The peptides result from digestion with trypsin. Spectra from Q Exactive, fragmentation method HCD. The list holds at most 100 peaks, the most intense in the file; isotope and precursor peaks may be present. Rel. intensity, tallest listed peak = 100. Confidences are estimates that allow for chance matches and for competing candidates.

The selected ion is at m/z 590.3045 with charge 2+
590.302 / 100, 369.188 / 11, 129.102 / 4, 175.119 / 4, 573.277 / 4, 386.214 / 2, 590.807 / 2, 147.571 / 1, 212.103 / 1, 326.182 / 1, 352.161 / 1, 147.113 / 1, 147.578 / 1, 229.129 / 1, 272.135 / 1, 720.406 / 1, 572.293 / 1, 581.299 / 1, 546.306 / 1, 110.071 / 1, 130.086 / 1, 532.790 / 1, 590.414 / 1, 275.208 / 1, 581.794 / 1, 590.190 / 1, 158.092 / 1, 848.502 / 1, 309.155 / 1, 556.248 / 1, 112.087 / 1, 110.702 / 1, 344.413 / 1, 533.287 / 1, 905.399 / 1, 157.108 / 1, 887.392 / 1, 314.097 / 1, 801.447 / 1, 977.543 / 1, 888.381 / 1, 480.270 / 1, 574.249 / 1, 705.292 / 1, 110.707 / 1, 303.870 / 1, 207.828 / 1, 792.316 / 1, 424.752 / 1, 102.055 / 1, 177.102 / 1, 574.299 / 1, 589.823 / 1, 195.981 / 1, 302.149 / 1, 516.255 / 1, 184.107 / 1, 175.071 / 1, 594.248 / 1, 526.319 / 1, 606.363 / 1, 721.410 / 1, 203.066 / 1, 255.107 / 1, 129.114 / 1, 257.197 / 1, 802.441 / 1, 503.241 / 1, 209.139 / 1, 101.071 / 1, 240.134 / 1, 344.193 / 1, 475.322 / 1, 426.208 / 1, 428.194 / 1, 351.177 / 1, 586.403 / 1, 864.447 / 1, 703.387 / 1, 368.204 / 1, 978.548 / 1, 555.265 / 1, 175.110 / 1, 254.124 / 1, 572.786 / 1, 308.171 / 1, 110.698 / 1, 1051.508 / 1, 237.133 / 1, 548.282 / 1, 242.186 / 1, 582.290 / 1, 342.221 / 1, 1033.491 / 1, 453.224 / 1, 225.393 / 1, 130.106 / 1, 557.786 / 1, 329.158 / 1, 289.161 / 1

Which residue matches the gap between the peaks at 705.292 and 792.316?
A difference of 87.024 is observed; it matches serine (S), residue mass 87.032.

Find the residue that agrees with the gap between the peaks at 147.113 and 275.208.
Observed 128.095, residue mass 128.095, matched to lysine (K).

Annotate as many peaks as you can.
mz,ion
147.113,y(1) +K
275.208,y(2) +K
475.322,y(4) +SI
606.363,y(5) +M
720.406,y(6) +N
848.502,y(7) +K
424.752,y(7) 2+
977.543,y(8) +E
532.790,y(9) 2+ +S
203.066,b(2) +DS
574.249,b(5) +EKN
705.292,b(6) +M
792.316,b(7) +S
905.399,b(8) +I
1033.491,b(9) +K
129.102,y(1)-H2O
130.086,y(1)-NH3
257.197,y(2)-H2O
703.387,y(6)-NH3
480.270,y(8)-H2O 2+
314.097,b(3)-H2O
887.392,b(8)-H2O
888.381,b(8)-NH3
175.071,a(2)
581.299,prec-H2O 2+
581.794,prec-NH3 2+
590.302,prec 2+
102.055,imm(E)
130.106,y(1)-H2O isotope
533.287,y(9) 2+ isotope
582.290,prec-NH3 2+ isotope
590.807,prec 2+ isotope
721.410,y(6) isotope
978.548,y(8) isotope

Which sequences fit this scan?
DSEKNMSIKK - 0.99

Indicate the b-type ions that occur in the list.
b2, b5, b6, b7, b8 and b9.

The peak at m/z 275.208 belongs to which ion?
m/z: 275.208 | Ion: y(2) | Description: the last 2 residues (KK), charge 1+